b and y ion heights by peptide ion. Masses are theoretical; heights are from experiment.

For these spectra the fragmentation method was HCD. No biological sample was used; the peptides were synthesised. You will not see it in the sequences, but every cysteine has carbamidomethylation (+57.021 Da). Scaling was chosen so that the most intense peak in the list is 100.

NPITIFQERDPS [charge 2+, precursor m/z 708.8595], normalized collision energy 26
203.1026:14 = y2
212.1030:12 = b2
318.1296:4 = y3
325.1870:46 = b3
426.2347:19 = b4
439.7038:1 = y7^2
474.2307:9 = y4
539.3188:5 = b5
546.7697:2 = y9^2
550.2984:1 = b9^2
603.2733:14 = y5
607.8118:7 = b10^2
651.8381:23 = y11^2
656.3383:2 = b11^2
686.3872:4 = b6
731.3318:24 = y6
814.4457:2 = b7
878.4003:82 = y7
943.4883:1 = b8
991.4843:42 = y8
1092.5320:100 = y9
1099.5895:5 = b9
1205.6161:15 = y10
1214.6165:11 = b10

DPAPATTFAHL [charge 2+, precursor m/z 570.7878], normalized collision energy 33
132.1019:3 = y1
213.0870:100 = b2
269.1608:42 = y2
284.1241:68 = b3
340.1979:16 = y3
381.1768:3 = b4
429.2294:55 = y8^2
452.2140:1 = b5
464.7480:3 = y9^2
487.2664:8 = y4
513.2744:1 = y10^2
588.3140:8 = y5
689.3617:17 = y6
760.3988:13 = y7
857.4516:54 = y8
928.4887:7 = y9

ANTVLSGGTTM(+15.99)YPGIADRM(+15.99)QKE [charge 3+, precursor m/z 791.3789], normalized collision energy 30
148.0604:3 = y1
186.0873:45 = b2
276.1554:9 = y2
287.1350:83 = b3
354.1789:1 = y5^2
386.2034:31 = b4
447.2109:2 = y7^2
499.2875:7 = b5
580.7900:13 = y10^2
586.3195:5 = b6
643.3409:5 = b7
662.3217:6 = y11^2
707.3505:13 = y5
735.8394:5 = y12^2
786.3633:12 = y13^2
822.3774:7 = y6
836.8871:5 = y14^2
865.3978:15 = y15^2
893.4146:15 = y7
893.9086:55 = y16^2
937.4246:100 = y17^2
984.9613:12 = b19^2
993.9666:81 = y18^2
1006.4986:2 = y8
1043.5009:15 = y19^2
1063.5200:4 = y9
1094.0247:6 = y20^2
1160.5729:50 = y10
1323.6361:11 = y11
1470.6715:2 = y12

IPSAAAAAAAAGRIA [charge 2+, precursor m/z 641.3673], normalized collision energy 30
203.1390:5 = y2
211.1441:38 = b2
298.1761:21 = b3
369.2133:15 = b4
416.2616:18 = y4
440.2504:27 = b5
487.2987:28 = y5
511.2875:21 = b6
540.3015:45 = b13^2
558.3358:52 = y6
582.3246:16 = b7
584.8253:99 = y14^2
596.8435:21 = b14^2
629.3729:82 = y7
653.3617:11 = b8
700.4100:100 = y8
724.3988:10 = b9
771.4471:99 = y9
795.4359:7 = b10
842.4843:95 = y10
913.5214:61 = y11
984.5585:35 = y12
1071.5906:68 = y13
1168.6433:16 = y14

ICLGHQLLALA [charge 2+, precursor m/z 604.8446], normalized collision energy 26
203.1390:32 = y2
274.1220:6 = b2
274.1761:5 = y3
355.1761:4 = b6^2
387.2602:1 = y4
411.7182:13 = b7^2
468.2602:19 = b8^2
503.7787:29 = b9^2
560.3208:2 = b10^2
581.2864:2 = b5
709.3450:9 = b6
822.4291:24 = b7
935.5131:29 = b8
1006.5502:100 = b9
1095.5979:2 = y10
1119.6343:2 = b10

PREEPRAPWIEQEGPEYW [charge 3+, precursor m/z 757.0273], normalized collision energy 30
205.0972:37 = y1
254.1611:1 = b2
368.1605:30 = y2
383.2037:2 = b3
512.2463:10 = b4
560.2883:5 = b9^2
594.2559:4 = y4
616.8304:11 = b10^2
651.2773:2 = y5
681.3517:15 = b11^2
745.3810:12 = b12^2
809.9023:26 = b13^2
830.8914:1 = y13^2
838.4130:48 = b14^2
879.4177:2 = y14^2
886.9394:2 = b15^2
943.9390:3 = y15^2
951.4607:100 = b16^2
1032.9923:21 = b17^2

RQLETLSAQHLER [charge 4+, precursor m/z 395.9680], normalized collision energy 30
175.1190:47 = y1
277.6559:20 = y4^2
285.1670:69 = b2
304.1616:19 = y2
341.6852:10 = y5^2
377.2037:24 = y6^2
398.2510:72 = b3
417.2456:45 = y3
420.7198:100 = y7^2
477.2618:15 = y8^2
527.2936:53 = b4
527.7856:5 = y9^2
554.3045:80 = y4
628.3413:32 = b5
639.3517:3 = b11^2
682.3631:31 = y5
753.4002:19 = y6
840.4323:48 = y7

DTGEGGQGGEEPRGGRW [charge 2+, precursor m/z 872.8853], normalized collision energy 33
217.0819:3 = b2
274.1034:1 = b3
361.1983:1 = y2
403.1460:3 = b4
418.2197:2 = y3
460.1674:1 = b5
475.2412:11 = y4
517.1889:2 = b6
522.2545:2 = y9^2
550.7653:3 = y10^2
614.7945:1 = y11^2
643.3052:2 = y12^2
645.2474:4 = b7
671.8160:28 = y13^2
702.2689:2 = b8
728.3951:27 = y6
736.3373:2 = y14^2
764.8480:5 = y15^2
770.8404:11 = b16^2
815.3718:100 = y16^2
857.4377:4 = y7
888.3330:3 = b10
1017.3755:3 = b11
1270.5294:1 = b13

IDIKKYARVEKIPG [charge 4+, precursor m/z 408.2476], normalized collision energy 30
173.0921:100 = y2
229.1183:6 = b2
286.1761:3 = y3
430.2627:7 = y11^3
435.2638:1 = y8^2
448.9381:2 = b11^3
467.9574:17 = y12^3
494.8005:5 = b8^2
506.2997:39 = y13^3
516.7955:3 = y9^2
580.8430:10 = y10^2
608.8561:2 = b10^2
644.8904:7 = y11^2
672.9036:30 = b11^2
832.4927:1 = b7
988.5938:6 = b8

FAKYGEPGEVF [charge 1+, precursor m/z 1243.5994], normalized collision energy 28
219.1128:2 = b2
265.1547:2 = y2
347.2078:9 = b3
510.2711:21 = b4
548.2715:88 = y5
567.2925:8 = b5
677.3141:5 = y6
696.3351:100 = b6
734.3356:3 = y7
793.3879:6 = b7
850.4094:5 = b8
897.3989:8 = y8
979.4520:30 = b9
1025.4939:20 = y9
1078.5204:41 = b10
1096.5310:4 = y10

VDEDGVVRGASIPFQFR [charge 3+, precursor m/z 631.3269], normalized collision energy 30
175.1190:3 = y1
215.1026:34 = b2
344.1452:5 = b3
347.6872:33 = y5^2
450.2459:5 = y3
459.1722:3 = b4
499.7487:1 = b10^2
516.1936:2 = b5
543.2647:1 = b11^2
589.8251:5 = y10^2
597.3143:8 = y4
639.3593:13 = y11^2
688.8935:5 = y12^2
694.3671:64 = y5
717.4042:44 = y13^2
774.9177:39 = y14^2
807.4512:2 = y6
839.4390:81 = y15^2
894.4832:4 = y7
896.9525:100 = y16^2
998.4902:1 = b10
1022.5418:3 = y9
1085.5222:8 = b11
1198.6062:6 = b12

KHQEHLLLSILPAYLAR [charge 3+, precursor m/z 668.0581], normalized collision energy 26
345.7003:21 = y6^2
387.2063:8 = b6^2
402.2423:6 = y7^2
443.7483:20 = b7^2
500.2903:23 = b8^2
522.3035:3 = y4
543.8063:26 = b9^2
593.3406:5 = y5
600.3484:37 = b10^2
656.8904:51 = b11^2
660.3212:2 = b5
690.3933:100 = y6
773.4053:3 = b6
803.4774:25 = y7
869.0065:2 = y15^2
886.4894:4 = b7
916.5615:6 = y8
937.5359:6 = y16^2
999.5734:3 = b8
1003.5935:17 = y9
1086.6055:2 = b9
1116.6776:8 = y10
1199.6896:4 = b10
1229.7616:2 = y11
1312.7736:6 = b11

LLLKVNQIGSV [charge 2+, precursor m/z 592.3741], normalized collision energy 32
118.0863:54 = y1
205.1183:74 = y2
227.1754:93 = b2
262.1397:28 = y3
340.2595:15 = b3
375.2238:15 = y4
405.2658:24 = b7^2
681.4658:13 = b6
809.5244:100 = b7
844.4887:26 = y8
922.6084:21 = b8
957.5728:57 = y9
979.6299:22 = b9

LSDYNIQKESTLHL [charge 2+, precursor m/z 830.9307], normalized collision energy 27
201.1234:8 = b2
269.1608:100 = y2
316.1503:24 = b3
382.2449:12 = y3
479.2137:4 = b4
483.2926:8 = y4
570.3246:16 = y5
591.8275:8 = y10^2
593.2566:24 = b5
673.3591:40 = y11^2
699.3672:24 = y6
706.3406:20 = b6
730.8726:32 = y12^2
765.3834:68 = b13^2
774.3887:72 = y13^2
827.4622:32 = y7
834.3992:12 = b7
955.5208:44 = y8
1068.6047:24 = y9
1091.5367:12 = b9
1178.5688:4 = b10
1182.6477:20 = y10
1279.6165:8 = b11
1345.7111:4 = y11
1392.7006:32 = b12